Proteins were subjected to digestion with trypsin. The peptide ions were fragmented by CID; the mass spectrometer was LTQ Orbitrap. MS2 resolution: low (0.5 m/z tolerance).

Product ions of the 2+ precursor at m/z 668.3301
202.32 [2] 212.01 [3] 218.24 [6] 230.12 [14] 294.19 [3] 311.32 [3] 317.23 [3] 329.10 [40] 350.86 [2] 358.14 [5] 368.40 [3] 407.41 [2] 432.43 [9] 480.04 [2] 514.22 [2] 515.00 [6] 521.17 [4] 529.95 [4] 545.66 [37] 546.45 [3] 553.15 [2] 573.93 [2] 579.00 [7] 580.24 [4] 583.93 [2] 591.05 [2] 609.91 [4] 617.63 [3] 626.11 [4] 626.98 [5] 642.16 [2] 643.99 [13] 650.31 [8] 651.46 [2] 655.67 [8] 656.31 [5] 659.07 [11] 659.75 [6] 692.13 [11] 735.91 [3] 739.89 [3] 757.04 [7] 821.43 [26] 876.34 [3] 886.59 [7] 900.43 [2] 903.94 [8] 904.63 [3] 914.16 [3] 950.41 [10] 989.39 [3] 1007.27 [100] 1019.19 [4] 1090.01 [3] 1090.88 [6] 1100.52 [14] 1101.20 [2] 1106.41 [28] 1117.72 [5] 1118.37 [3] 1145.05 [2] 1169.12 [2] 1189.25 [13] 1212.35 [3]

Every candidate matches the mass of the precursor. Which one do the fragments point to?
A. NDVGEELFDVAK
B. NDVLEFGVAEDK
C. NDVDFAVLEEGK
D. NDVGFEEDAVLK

Result: A, NDVGEELFDVAK. The b and y ions that match come to 18 for A, 5 for B, 6 for C and 7 for D.

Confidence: confident, 99%
Fragment annotation:
b2-H2O 212.01
b2 230.12
b3 329.10
b5 515.00
y5 579.00
b6-H2O 626.11
b6-NH3 626.98
b6 643.99
parent-H2O++ 659.07
y6 692.13
b7 757.04
y7 821.43
b8 903.94
y8 950.41
y9-H2O 989.39
y9 1007.27
b9 1019.19
b10-NH3 1101.20
y10 1106.41
b10 1118.37
b11 1189.25